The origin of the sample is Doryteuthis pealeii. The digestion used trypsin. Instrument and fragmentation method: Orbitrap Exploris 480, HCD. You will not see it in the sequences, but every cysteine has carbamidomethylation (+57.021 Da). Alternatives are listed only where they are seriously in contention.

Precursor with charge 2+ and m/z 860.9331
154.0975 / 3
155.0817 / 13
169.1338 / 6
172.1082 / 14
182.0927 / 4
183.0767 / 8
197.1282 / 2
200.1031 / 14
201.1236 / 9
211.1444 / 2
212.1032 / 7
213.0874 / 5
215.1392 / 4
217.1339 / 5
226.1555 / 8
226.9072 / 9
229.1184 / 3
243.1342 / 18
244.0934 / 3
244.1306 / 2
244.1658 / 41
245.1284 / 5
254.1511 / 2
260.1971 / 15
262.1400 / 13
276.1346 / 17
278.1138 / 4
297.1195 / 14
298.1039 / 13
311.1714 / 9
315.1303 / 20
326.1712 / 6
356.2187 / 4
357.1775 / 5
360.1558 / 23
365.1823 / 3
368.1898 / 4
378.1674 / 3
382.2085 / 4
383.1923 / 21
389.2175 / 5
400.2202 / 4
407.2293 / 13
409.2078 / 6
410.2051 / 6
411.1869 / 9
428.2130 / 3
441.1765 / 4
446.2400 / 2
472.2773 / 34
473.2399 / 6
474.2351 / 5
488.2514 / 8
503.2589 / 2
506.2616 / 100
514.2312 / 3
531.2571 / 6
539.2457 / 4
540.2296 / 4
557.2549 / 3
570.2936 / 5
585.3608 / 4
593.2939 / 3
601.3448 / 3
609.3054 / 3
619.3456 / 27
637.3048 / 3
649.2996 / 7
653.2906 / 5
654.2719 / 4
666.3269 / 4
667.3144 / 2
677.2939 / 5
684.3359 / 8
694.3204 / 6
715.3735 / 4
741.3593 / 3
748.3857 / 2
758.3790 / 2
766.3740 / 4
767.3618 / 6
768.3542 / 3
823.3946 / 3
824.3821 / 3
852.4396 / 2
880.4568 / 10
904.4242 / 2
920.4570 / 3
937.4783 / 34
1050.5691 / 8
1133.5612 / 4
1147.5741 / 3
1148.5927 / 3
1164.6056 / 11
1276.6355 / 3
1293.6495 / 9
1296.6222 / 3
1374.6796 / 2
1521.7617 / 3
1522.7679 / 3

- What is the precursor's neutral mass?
  From (m/z − 1.00728) × 2 we get 1719.852 Da.

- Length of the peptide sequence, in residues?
  Its length is 15 residues.

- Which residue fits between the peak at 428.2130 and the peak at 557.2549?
  A residue mass of 129.0426, that of glutamate (E), matches the observed gap of 129.0419.

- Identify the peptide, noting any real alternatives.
  #1 QADIENLGPVNYYPK	confident

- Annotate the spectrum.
  244.1658	y2
407.2293	y3
570.2936	y4
684.3359	y5
880.4568	y7
937.4783	y8
1050.5691	y9
1164.6056	y10
1293.6495	y11
1521.7617	y13
200.1031	b2
315.1303	b3
428.2130	b4
557.2549	b5
226.1555	y2-H2O
389.2175	y3-H2O
667.3144	y5-NH3
1147.5741	y10-NH3
182.0927	b2-H2O
183.0767	b2-NH3
297.1195	b3-H2O
298.1039	b3-NH3
410.2051	b4-H2O
411.1869	b4-NH3
539.2457	b5-H2O
540.2296	b5-NH3
653.2906	b6-H2O
654.2719	b6-NH3
766.3740	b7-H2O
767.3618	b7-NH3
823.3946	b8-H2O
824.3821	b8-NH3
920.4570	b9-H2O
1133.5612	b11-H2O
1296.6222	b12-H2O
172.1082	a2
400.2202	a4
254.1511	internal GPV
311.1714	internal PVN
357.1775	internal IEN
382.2085	internal NLGP
441.1765	internal NYY
474.2351	internal PVNY
1522.7679	y13 M+1

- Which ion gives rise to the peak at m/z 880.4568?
  The ion at m/z 880.4568 is y7, corresponding to the last 7 residues (PVNYYPK), charge 1+.

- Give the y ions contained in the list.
  y2, y3, y4, y5, y7, y8, y9, y10, y11 and y13.

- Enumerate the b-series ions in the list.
  b2, b3, b4 and b5.

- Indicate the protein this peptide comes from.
  Na+/K+ ATPase beta subunit (A4LAB0), residues 224 to 238.